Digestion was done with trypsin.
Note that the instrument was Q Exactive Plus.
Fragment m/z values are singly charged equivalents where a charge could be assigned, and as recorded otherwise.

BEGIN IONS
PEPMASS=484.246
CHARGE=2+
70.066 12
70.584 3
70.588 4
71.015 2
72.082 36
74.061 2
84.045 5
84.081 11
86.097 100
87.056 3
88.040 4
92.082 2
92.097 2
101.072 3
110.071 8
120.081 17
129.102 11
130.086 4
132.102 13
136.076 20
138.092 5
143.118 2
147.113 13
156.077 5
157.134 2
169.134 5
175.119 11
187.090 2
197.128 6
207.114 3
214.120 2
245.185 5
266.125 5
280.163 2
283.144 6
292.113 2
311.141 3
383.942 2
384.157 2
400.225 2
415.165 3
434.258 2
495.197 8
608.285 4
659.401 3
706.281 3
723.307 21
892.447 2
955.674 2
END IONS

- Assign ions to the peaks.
  132.102: y1 +L
245.185: y2 +L
266.125: b2 +HQ
495.197: b4 +DN
608.285: b5 +L
723.307: b6 +D
706.281: b6-NH3
84.045: imm Q-NH3
86.097: imm L/I
87.056: imm N
88.040: imm D
101.072: imm Q
110.071: imm H

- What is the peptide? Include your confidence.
  HQDNLDLL
How sure: confident